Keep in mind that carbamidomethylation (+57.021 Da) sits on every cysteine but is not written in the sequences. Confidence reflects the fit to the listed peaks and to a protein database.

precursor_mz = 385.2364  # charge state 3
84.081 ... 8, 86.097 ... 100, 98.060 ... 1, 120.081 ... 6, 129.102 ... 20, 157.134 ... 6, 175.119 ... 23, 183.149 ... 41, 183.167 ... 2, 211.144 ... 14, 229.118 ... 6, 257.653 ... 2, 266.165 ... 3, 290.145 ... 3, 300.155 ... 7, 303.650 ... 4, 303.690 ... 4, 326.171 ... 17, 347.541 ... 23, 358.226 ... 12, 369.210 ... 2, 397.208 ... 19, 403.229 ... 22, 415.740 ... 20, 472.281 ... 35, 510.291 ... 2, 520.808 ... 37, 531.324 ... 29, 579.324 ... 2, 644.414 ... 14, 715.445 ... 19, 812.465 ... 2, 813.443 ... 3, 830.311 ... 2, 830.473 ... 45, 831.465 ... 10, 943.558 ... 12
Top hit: LPLDAIKLDR, confident
Modified residues: none | Chemical formula: C52H92N14O15 | Explained intensity: 90% | Bonds covered: 9 of 9 | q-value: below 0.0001
Annotation: immonium L/I at 86.097, y7 at 830.473, a2 at 183.149, y9++ at 520.808, y8++ at 472.281, y4 at 531.324, y1 at 175.119, y9+++ at 347.541, y3 at 403.229, y7++ at 415.740, y6 at 715.445, internal PLDA at 397.208, internal PLD at 326.171, b2 at 211.144, y5 at 644.414, y6++ at 358.226, y8 at 943.558, immonium K-NH3 at 84.081, internal LDA at 300.155, internal LD at 229.118, y2 at 290.145, y4++ at 266.165, y7-NH3 at 813.443, y4-NH3++ at 257.653, b5 at 510.291, y7-H2O at 812.465

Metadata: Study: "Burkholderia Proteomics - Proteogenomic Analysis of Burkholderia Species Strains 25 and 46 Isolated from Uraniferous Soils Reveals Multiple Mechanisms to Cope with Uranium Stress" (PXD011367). Taxon: Burkholderia sp. H5.7(2011). Digestion of the proteins employed trypsin. Measurements were performed with Q Exactive as the instrument.